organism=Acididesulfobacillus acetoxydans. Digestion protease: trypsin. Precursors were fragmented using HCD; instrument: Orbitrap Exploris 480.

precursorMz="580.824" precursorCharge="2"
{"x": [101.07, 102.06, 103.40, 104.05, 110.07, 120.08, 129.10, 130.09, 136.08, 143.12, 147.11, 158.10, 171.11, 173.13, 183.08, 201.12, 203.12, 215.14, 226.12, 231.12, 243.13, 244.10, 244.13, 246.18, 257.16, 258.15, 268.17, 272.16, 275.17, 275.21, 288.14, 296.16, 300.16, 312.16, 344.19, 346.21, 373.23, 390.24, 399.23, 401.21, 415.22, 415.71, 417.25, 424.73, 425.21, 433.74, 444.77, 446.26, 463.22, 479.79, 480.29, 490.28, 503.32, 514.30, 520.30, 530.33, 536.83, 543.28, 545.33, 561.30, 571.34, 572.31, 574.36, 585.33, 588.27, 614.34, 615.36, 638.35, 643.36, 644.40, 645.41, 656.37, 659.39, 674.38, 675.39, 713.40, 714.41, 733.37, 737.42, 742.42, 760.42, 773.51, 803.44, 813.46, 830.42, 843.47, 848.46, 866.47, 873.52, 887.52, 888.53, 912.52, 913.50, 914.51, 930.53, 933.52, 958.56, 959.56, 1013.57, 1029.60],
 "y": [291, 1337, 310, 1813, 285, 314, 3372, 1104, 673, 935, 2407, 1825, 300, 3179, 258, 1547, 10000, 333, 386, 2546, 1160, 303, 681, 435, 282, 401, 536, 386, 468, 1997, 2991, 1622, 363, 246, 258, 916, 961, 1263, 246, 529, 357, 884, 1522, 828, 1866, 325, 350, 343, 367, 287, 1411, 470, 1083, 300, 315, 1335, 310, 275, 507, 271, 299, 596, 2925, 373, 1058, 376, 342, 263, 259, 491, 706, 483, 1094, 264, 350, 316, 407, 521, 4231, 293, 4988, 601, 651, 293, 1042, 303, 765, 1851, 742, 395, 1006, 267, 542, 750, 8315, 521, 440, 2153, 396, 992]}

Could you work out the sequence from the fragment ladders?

Taking the precursor at m/z 580.824 with its charge of 2+, we get a neutral mass of 1159.633 Da.

Stepping through the y ions from the C-terminus, beginning from water plus a proton (19.018):
y1 147.11: +128.09 = K
y2 275.17: +128.06 = Q
y3 346.21: +71.04 = A
y4 417.25: +71.04 = A
y5 530.33: +113.08 = L/I
y7 760.42: +230.09 = tentatively E + T, or M + V, order unknown
y9 930.53: +170.11 = tentatively A + V, or G + L/I, order unknown
y10 1029.60: +99.07 = V
Beyond the last y ion, up to the whole peptide (MH+): 131.04 = M

b ions read from the N-terminal end; the starting point is a proton (1.007):
b2 231.12: +230.11 = tentatively M + V, order unknown
b3 288.14: +57.02 = G

Joining the ladders at b 288.14 and y 760.42: 113.09 = L/I

Together the steps give MVGL<230.09>LAAQK, with each open stretch written as its mass. L = Leu or Ile.

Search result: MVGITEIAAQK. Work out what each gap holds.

TE weighs 230.090, for the gap of 230.09.
Total: 1159.627 Da calculated, 1159.633 Da from the precursor.

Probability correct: 99%
Fragment assignments: 147.11 (y(1)), 275.17 (y(2)), 346.21 (y(3)), 417.25 (y(4)), 530.33 (y(5)), 760.42 (y(7)), 930.53 (y(9)), 1029.60 (y(10)), 231.12 (b(2)), 288.14 (b(3)), 129.10 (y(1)-H2O), 130.09 (y(1)-NH3), 257.16 (y(2)-H2O), 258.15 (y(2)-NH3), 742.42 (y(7)-H2O), 912.52 (y(9)-H2O), 913.50 (y(9)-NH3), 203.12 (a(2)), 572.31 (precursor-NH3 2+), 143.12 (int GI-CO), 171.11 (int GI), 215.14 (int IT), 243.13 (int EI), 272.16 (int GIT), 344.19 (int ITE), 401.21 (int GITE), 101.07 (immonium Q), 102.06 (immonium E), 104.05 (immonium M)